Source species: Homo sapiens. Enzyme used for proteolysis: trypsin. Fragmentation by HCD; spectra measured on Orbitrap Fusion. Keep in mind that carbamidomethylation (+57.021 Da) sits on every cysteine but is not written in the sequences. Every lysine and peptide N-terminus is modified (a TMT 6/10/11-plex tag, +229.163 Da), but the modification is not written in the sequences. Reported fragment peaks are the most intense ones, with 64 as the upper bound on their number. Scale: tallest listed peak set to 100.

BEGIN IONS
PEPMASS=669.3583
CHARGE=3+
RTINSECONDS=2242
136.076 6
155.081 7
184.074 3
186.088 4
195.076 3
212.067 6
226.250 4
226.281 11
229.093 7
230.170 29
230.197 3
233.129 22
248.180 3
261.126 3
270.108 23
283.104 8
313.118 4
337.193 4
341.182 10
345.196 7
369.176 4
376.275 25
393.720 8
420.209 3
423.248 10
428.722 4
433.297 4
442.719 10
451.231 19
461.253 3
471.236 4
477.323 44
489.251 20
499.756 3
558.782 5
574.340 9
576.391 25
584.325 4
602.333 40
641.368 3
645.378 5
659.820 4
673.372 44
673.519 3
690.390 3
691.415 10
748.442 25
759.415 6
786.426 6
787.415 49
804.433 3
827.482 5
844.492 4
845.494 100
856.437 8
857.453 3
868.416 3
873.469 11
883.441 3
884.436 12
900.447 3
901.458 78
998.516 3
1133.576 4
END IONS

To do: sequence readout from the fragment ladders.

From precursor m/z 669.3583 and charge 3+, the neutral mass comes to 2005.053 Da.

The y series is read from the C-terminus and starts from water plus a proton (19.018):
y1 376.275: +357.257 = K(+229.16)
y2 477.323: +101.048 = T
y3 576.391: +99.068 = V
y4 691.415: +115.024 = D
y5 748.442: +57.027 = G
y6 845.494: +97.052 = P
Mass difference, last y ion to MH+: 1160.57 = an unread stretch

b series read N-terminus first; origin at a proton (1.007):
b1 345.196: +344.189 = D with the terminal +229.16
b3 489.251: +144.055 = a mass that would fit G + S
b4 602.333: +113.082 = L/I
b5 673.372: +71.039 = A
b6 787.415: +114.043 = N
b7 901.458: +114.043 = N
b8 998.516: +97.058 = P

Across the two ladders, b 998.516 to the complement of y 845.494: 163.06 = Y

Reading, N- to C-terminus: D<144.055>LANNPYPGDVTK (unresolved stretches are given as masses). L = Leu or Ile.

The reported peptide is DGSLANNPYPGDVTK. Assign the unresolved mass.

144.055 Da is GS, whose residues add up to 144.053.
The peptide's calculated mass is 2005.052 Da.

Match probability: 99%
Labelled peaks: imm(Y) 136.08, int(PG) 155.08, int(AN) 186.09, int(NN) 229.09, whole tag 230.17, int(PY-CO) 233.13, int(PY) 261.13, int(PGD) 270.11, b1 345.20, int(PGDV) 369.18, y1 376.28, y6^2 423.25, a3 461.25, b3-H2O 471.24, y2 477.32, b3 489.25, a4 574.34, y3 576.39, b4-H2O 584.33, b4 602.33, a5 645.38, b5 673.37, y4 691.42, y5 748.44, y12^2 759.42, b6 787.42, y6-H2O 827.48, y6 845.49, a7 873.47, b7-H2O 883.44, b7-NH3 884.44, b7 901.46, b8 998.52